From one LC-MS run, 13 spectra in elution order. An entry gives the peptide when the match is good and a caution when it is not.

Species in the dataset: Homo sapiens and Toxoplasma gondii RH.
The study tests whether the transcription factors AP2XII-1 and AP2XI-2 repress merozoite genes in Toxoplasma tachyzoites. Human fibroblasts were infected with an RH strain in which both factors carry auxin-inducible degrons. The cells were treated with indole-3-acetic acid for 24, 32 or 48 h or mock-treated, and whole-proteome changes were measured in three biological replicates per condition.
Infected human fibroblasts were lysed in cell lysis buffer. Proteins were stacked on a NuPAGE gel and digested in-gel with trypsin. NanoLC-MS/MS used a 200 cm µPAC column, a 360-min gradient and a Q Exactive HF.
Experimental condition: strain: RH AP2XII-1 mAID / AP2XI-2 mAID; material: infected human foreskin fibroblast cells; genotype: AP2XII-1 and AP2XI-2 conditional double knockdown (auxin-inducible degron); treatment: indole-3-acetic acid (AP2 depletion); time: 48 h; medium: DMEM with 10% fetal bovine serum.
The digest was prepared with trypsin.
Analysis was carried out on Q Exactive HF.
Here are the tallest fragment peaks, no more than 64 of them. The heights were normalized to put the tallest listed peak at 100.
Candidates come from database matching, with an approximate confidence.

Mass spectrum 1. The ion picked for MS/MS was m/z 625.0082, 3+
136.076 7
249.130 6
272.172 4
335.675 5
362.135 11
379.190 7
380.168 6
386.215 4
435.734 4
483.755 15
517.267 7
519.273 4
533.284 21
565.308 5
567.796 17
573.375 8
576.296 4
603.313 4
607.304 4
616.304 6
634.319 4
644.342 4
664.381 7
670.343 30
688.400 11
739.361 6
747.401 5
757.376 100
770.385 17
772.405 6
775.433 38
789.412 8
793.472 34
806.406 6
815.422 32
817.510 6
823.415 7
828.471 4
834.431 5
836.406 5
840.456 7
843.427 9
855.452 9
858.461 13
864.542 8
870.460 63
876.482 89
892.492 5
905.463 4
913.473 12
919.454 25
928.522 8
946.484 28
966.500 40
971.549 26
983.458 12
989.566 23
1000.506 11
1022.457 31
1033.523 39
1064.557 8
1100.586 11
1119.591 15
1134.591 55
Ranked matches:
1. LAGSAGAPLPAPVGHSGLGDK selected as M+1 (80%)
Precursor neutral mass: 1872.003 Da (M+1 peak)
Assigned peaks: 483.76: y10++; 519.27: y11++; 567.80: y12++; 576.30: y6+; 770.39: y8+; 772.41: y17++; 966.50: y10+; 1134.59: y12+

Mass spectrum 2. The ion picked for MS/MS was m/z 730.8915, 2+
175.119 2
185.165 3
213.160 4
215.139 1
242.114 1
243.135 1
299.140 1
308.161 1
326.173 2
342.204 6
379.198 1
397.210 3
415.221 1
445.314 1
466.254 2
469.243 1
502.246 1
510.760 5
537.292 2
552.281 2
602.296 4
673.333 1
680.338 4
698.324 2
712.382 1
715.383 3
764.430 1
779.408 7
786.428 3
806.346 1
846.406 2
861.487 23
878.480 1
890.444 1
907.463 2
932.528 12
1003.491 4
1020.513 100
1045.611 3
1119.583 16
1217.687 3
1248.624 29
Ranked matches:
1. VIEVP(+15.99)QVQYVDR (90%)
Formula: C65H105N17O21 | Monoisotopic mass: 1459.7671 Da | Intensity explained: 72% | Precursor neutral mass: 1459.768 Da
Assigned peaks: 175.12: y1+; 185.17: a2+; 213.16: b2+; 215.14: int IE-CO; 242.11: int P(+15.99)Q; 243.14: int IE; 342.20: b3+; 469.24: int P(+15.99)QVQ; 502.25: y8-NH3++; 510.76: y8++; 552.28: y4+; 680.34: y5+; 779.41: y6+; 890.44: y7-NH3+; 907.46: y7+; 1003.49: y8-NH3+; 1020.51: y8+; 1119.58: y9+; 1248.62: y10+

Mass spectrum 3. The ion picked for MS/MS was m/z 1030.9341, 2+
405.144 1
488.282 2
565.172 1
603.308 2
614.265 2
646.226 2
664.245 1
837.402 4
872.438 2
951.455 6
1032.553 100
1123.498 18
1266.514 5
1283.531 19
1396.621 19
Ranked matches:
1. GTMDC(+57.02)VLC(+57.02)GDNSFDNVQK selected as M+1 (99%)
Formula: C82H130N24O32S3 | Monoisotopic mass: 2058.8445 Da | Intensity explained: 44% | Precursor neutral mass: 2059.854 Da (M+1 peak)
Assigned peaks: 405.14: b4+; 488.28: y4+; 565.17: b5+; 603.31: y5+; 646.23: b6-H2O+; 664.25: b6+; 837.40: y7+; 951.46: y8+; 1123.50: y10+; 1266.51: y11-NH3+; 1283.53: y11+; 1396.62: y12+

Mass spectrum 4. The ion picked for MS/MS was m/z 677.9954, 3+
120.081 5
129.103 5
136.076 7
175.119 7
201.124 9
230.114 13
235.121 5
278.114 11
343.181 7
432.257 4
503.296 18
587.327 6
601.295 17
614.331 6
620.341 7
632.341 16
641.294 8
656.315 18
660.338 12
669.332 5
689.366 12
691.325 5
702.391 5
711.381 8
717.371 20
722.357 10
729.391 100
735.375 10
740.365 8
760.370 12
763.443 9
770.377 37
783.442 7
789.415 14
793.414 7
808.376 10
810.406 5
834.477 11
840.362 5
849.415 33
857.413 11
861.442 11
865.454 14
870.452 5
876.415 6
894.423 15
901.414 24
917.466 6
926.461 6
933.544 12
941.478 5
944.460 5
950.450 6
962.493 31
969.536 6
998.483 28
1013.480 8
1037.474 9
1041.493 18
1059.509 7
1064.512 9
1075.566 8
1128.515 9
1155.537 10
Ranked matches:
1. GPVPHVFC(+57.02)FNM(+15.99)PEASAVR selected as M+1 (99%)
Formula: C90H135N25O25S2 | Monoisotopic mass: 2029.9502 Da | Intensity explained: 31% | Precursor neutral mass: 2030.964 Da (M+1 peak)
Assigned peaks: 120.08: imm(F); 175.12: y1+; 230.11: int ASA; 432.26: y4+; 503.30: y5+; 587.33: b6+; 614.33: y6-H2O+; 632.34: y6+; 691.33: b12-H2O++; 711.38: y7-H2O+; 729.39: y7+; 876.42: y8+; 894.42: b8+; 926.46: y9-CH4SO+; 1041.49: b9+; 1155.54: b10+

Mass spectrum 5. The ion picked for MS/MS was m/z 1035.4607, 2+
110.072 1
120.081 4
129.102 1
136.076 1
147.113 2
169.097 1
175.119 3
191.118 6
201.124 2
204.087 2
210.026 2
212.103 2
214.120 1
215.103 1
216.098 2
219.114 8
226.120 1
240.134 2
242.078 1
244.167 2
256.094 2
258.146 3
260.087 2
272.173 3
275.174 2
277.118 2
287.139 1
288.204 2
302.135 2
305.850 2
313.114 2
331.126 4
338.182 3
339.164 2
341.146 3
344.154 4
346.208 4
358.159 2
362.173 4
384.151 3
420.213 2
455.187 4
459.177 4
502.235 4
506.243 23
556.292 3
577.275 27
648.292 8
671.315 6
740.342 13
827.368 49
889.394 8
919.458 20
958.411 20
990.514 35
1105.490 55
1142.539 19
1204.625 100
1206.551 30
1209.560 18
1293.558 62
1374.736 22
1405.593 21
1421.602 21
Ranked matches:
1. AFVDSGAQSTFMSYAC(+57.02)AQK selected as M+1 (99%)
Formula: C89H133N23O30S2 | Monoisotopic mass: 2067.9030 Da | Intensity explained: 54% | Precursor neutral mass: 2068.907 Da (M+1 peak)
Assigned peaks: 120.08: imm(F); 129.10: y1-H2O+; 136.08: imm(Y); 147.11: y1+; 191.12: a2+; 215.10: int VD; 216.10: int QS; 219.11: b2+; 242.08: int DSG-H2O; 258.15: y2-NH3+; 260.09: int DSG; 275.17: y2+; 302.14: int VDS; 331.13: int DSGA; 344.15: int SGAQ; 346.21: y3+; 362.17: int FVD; 502.24: b5-H2O+; 506.24: y4+; 577.28: y5+; 648.29: b7+; 740.34: y6+; 827.37: y7+; 958.41: y8+; 1105.49: y9+; 1206.55: y10+; 1293.56: y11+; 1421.60: y12+

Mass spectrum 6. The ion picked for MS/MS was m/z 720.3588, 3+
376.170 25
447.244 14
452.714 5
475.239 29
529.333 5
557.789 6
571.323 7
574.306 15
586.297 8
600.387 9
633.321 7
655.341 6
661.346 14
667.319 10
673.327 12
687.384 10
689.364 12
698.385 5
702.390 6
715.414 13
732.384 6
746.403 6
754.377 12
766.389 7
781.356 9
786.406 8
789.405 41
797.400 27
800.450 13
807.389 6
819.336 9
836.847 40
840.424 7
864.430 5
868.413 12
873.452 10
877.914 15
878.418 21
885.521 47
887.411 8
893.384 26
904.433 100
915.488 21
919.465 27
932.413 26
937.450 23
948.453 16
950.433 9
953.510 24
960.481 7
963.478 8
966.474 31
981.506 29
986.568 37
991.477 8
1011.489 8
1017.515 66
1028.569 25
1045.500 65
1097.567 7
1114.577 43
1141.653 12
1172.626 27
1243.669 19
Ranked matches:
1. AM(+15.99)EADRELLPLN(+0.98)GAGC(+57.02)VGLR (90%)
Formula: C89H151N27O31S2 | Monoisotopic mass: 2158.0511 Da | Intensity explained: 36% | Precursor neutral mass: 2158.055 Da
Assigned peaks: 557.79: y11++; 661.35: y6+; 732.38: y7+; 789.41: y8+; 819.34: b7+; 868.41: b8-CH4SO+; 887.41: y9-NH3+; 904.43: y9+; 932.41: b8+; 981.51: b9-CH4SO+; 1017.52: y10+; 1045.50: b9+; 1114.58: y11+

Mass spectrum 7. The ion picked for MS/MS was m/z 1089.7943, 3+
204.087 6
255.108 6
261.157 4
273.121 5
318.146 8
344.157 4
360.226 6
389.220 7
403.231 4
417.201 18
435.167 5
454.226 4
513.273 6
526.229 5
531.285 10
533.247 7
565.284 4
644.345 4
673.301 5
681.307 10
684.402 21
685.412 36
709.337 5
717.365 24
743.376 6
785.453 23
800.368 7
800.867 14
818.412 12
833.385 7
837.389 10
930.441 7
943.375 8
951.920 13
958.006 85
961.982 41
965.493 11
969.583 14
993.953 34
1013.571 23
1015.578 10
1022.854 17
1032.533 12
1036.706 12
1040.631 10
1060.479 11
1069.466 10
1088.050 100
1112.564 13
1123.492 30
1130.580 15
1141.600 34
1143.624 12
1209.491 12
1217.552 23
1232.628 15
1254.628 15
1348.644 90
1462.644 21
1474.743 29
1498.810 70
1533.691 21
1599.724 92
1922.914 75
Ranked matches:
1. ANSAAEC(+57.02)QQMC(+57.02)LNDERC(+57.02)DFFTWQQAGK selected as M+2 (70%)
2. ANSAAEC(+57.02)QQMC(+57.02)LN(+0.98)DERC(+57.02)DFFTWQQAGK selected as M+1 (15%)
The extra dalton could be deamidation or an isotope peak.
Precursor neutral mass: 3266.361 Da (M+2 peak)
Assigned peaks under the best match: 255.11: b3-H2O+; 273.12: b3+; 344.16: b4+; 403.23: y4+; 526.23: b6-H2O+; 531.29: y5+; 717.37: y6+; 818.41: y7+; 943.38: b9-NH3+; 965.49: y8+; 1112.56: y9+

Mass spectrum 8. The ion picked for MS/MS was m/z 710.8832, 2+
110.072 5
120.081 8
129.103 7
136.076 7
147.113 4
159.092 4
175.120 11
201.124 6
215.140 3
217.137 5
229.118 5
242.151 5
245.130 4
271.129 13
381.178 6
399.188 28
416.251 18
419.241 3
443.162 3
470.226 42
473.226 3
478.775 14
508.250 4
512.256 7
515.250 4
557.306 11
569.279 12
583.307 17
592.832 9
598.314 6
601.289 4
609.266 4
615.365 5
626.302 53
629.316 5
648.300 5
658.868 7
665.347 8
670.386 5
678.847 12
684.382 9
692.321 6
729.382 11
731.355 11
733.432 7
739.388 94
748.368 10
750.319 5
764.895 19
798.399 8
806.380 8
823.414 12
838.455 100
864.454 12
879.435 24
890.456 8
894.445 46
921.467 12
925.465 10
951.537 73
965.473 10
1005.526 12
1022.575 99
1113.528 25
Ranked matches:
1. (+27.99)-ELQALVLGHQER (90%)
Formula: C61H101N19O20 | Monoisotopic mass: 1419.7470 Da | Intensity explained: 56% | Precursor neutral mass: 1419.752 Da
Assigned peaks: 110.07: imm(H); 175.12: y1+; 242.15: int LQ; 271.13: b2+; 381.18: b3-H2O+; 399.19: b3+; 470.23: b4+; 569.28: y4+; 583.31: b5+; 626.30: y5+; 665.35: b6-NH3+; 739.39: y6+; 838.46: y7+; 951.54: y8+; 1022.58: y9+

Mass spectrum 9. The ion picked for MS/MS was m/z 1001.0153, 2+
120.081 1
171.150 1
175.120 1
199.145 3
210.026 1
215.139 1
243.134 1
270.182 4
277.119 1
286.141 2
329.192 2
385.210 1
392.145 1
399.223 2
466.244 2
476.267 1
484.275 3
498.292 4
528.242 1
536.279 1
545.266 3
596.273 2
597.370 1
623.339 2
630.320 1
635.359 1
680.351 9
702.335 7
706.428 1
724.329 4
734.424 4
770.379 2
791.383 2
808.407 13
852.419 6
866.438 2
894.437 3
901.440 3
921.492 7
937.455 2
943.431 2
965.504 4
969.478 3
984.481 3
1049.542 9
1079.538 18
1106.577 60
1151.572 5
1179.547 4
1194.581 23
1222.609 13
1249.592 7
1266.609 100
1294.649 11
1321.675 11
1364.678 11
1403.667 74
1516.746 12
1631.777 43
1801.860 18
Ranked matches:
1. VVAVDLHC(+57.02)GQIQGFFGPR selected as M+1 (99%)
Formula: C90H138N26O24S | Monoisotopic mass: 1999.0098 Da | Intensity explained: 76% | Precursor neutral mass: 2000.016 Da (M+1 peak)
Assigned peaks: 120.08: imm(F); 171.15: a2+; 175.12: y1+; 199.15: b2+; 270.18: b3+; 286.14: int AVD; 329.19: y3+; 385.21: int VAVD; 399.22: int AVDL; 476.27: y4+; 484.28: b5+; 597.37: b6+; 623.34: y5+; 680.35: y6+; 702.34: y12++; 706.43: a7+; 734.42: b7+; 791.38: y7-NH3+; 808.41: y7+; 894.44: b8+; 901.44: y16++; 921.49: y8+; 1049.54: y9+; 1079.54: b10+; 1106.58: y10+; 1249.59: y11-NH3+; 1266.61: y11+; 1403.67: y12+; 1516.75: y13+; 1631.78: y14+; 1801.86: y16+

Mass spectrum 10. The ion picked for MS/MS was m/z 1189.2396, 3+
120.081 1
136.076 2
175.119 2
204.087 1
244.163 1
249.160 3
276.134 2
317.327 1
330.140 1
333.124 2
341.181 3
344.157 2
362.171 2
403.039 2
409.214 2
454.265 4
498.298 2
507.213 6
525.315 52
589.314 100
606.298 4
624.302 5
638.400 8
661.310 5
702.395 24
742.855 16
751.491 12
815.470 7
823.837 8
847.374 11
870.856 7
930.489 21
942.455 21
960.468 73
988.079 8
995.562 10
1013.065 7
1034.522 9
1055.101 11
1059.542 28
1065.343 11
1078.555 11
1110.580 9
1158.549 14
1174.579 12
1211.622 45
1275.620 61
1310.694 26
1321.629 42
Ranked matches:
1. YLDDPDKIPTYYVFQSNMVTDEDLLPGM(+15.99)LR selected as M+1 (65%)
2. YLDDPDKIPTYYVFQSNMVTDEDLLP(+15.99)GMLR selected as M+1 (15%)
3. YLDDPDKIPTYYVFQSN(+0.98)MVTDEDLLPGM(+15.99)LR (5%)
Precursor neutral mass: 3564.697 Da (M+1 peak)
Assigned peaks under the best match: 120.08: imm(F); 136.08: imm(Y); 175.12: y1+; 249.16: a2+; 276.13: int FQ; 330.14: int QSN; 333.12: int SNM; 341.18: int PDK; 344.16: int PTY-H2O; 362.17: int PTY; 454.27: int PDKI; 507.21: b4+; 525.32: y5-CH4SO+; 589.31: y5+; 624.30: int PTYYV; 638.40: y6-CH4SO+; 661.31: b11++; 702.40: y6+; 742.86: b12++; 815.47: y7+; 847.37: b7+; 942.46: b8-H2O+; 960.47: b8+; 1059.54: y9+; 1110.58: y10-CH4SO+; 1158.55: b10+; 1174.58: y10+; 1211.62: y11-CH4SO+; 1275.62: y11+; 1310.69: y12-CH4SO+; 1321.63: b11+

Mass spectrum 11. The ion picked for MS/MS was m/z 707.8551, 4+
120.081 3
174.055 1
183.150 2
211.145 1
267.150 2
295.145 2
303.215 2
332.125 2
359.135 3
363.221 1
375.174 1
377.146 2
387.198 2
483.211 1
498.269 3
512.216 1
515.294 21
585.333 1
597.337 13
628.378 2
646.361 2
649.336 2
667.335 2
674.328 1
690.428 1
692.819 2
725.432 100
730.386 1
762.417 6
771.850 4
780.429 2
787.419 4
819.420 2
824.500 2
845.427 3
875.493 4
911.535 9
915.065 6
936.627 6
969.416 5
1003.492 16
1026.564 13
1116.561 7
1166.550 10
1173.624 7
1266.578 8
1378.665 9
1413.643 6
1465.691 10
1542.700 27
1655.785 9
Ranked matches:
1. ASW(+31.99)YGTDRPSLFELFDSVPLPDRK (85%)
Formula: C129H190N32O40 | Monoisotopic mass: 2827.3817 Da | Intensity explained: 65% | Precursor neutral mass: 2827.391 Da
Assigned peaks: 120.08: imm(F); 183.15: int PL-CO; 211.15: int PL; 303.22: y2+; 359.14: b3-H2O+; 363.22: y6++; 377.15: b3+; 498.27: y4-NH3+; 515.29: y4+; 628.38: y5+; 725.43: y6+; 771.85: b13++; 824.50: y7+; 911.54: y8+; 969.42: b8+; 1026.56: y9+; 1173.62: y10+; 1266.58: b11+; 1413.64: b12+; 1542.70: b13+; 1655.79: b14+

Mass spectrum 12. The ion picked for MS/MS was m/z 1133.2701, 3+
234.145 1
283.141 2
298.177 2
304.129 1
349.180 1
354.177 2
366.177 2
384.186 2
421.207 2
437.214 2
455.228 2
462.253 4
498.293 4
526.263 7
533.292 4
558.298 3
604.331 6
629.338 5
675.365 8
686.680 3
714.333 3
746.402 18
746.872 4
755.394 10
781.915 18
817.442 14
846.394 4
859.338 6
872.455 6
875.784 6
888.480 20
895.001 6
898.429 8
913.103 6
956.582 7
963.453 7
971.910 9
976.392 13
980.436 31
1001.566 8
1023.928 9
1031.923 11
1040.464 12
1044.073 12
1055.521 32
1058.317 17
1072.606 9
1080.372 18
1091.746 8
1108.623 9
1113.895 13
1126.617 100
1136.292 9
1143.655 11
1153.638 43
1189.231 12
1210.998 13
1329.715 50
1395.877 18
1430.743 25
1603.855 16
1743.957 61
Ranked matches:
1. LPSLSPPLSYAPGQTAAAATATGAEALAAAAAALDSK selected as M+2 (90%)
Formula: C149H243N39O51 | Monoisotopic mass: 3394.7620 Da | Intensity explained: 37% | Precursor neutral mass: 3396.788 Da (M+2 peak)
Assigned peaks: 234.15: y2+; 283.14: int PGQ; 298.18: b3+; 354.18: int APGQ; 384.19: int PGQT; 455.23: int PGQTA; 462.25: y4+; 498.29: b5+; 526.26: int PGQTAA; 533.29: y5+; 558.30: int PPLSY; 604.33: y6+; 675.37: y7+; 746.40: y8+; 817.44: y9+; 888.48: y10+; 1001.57: y11+; 1072.61: y12+; 1126.62: b11+; 1329.72: y15+; 1430.74: y16+

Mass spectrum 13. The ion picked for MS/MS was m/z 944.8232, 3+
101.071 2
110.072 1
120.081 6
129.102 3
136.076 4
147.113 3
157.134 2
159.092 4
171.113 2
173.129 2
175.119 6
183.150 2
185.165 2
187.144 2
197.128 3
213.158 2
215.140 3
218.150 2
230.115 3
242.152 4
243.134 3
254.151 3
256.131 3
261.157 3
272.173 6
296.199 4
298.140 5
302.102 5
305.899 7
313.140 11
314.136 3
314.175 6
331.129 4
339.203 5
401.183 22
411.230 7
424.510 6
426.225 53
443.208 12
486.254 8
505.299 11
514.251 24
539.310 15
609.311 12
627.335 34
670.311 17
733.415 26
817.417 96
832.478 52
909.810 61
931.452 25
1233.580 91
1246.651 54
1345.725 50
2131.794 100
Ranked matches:
1. AEIEALLESSQQWVDDALVDISTVAK selected as M+2 (90%)
Formula: C124H200N30O45 | Monoisotopic mass: 2829.4284 Da | Intensity explained: 33% | Precursor neutral mass: 2831.448 Da (M+2 peak)
Assigned peaks: 101.07: imm(Q); 129.10: y1-H2O+; 147.11: y1+; 159.09: imm(W); 218.15: y2+; 314.18: b3+; 401.18: int WVD; 486.25: a5+; 505.30: y5+; 514.25: b5+; 627.34: b6+; 733.42: y7+; 832.48: y8+; 1246.65: y12+; 1345.73: y13+